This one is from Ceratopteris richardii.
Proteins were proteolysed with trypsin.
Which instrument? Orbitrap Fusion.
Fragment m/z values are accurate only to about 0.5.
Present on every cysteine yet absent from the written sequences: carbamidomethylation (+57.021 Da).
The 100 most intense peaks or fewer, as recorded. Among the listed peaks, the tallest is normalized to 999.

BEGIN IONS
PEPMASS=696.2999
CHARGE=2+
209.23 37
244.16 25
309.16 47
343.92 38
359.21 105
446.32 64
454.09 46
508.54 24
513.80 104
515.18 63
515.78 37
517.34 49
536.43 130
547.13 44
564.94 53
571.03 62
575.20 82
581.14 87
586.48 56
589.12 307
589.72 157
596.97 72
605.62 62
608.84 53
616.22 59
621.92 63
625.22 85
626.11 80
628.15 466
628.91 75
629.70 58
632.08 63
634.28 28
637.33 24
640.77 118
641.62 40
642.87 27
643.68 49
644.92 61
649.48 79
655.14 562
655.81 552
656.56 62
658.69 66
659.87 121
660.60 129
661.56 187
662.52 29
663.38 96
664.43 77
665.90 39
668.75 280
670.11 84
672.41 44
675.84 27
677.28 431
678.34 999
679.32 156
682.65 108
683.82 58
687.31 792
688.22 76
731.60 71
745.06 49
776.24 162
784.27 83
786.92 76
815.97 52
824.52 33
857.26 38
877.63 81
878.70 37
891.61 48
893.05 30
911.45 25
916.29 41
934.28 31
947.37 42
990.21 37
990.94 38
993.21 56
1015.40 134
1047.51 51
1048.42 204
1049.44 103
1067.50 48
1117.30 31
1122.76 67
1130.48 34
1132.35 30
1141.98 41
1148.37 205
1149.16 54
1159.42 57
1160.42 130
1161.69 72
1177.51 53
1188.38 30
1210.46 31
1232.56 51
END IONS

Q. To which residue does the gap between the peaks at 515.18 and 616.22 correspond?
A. Peak-to-peak difference 101.04; matches threonine (T), residue mass 101.05.

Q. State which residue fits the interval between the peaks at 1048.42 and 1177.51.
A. It works out to 129.09, which fits glutamate (E) (residue mass 129.04).

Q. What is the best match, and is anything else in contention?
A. DVEGNTDGSASDPK - 0.99

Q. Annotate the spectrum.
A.
m/z 244.16: y2
m/z 359.21: y3
m/z 446.32: y4
m/z 515.18: b5
m/z 517.34: y5
m/z 589.12: y12++
m/z 616.22: b6
m/z 687.31: p-H2O++
m/z 776.24: y8
m/z 857.26: b9-H2O
m/z 1015.40: b11-H2O
m/z 1048.42: y11
m/z 1049.44: y11 isotope
m/z 1130.48: b12-H2O
m/z 1148.37: b12
m/z 1159.42: y12-H2O
m/z 1160.42: y12-NH3
m/z 1177.51: y12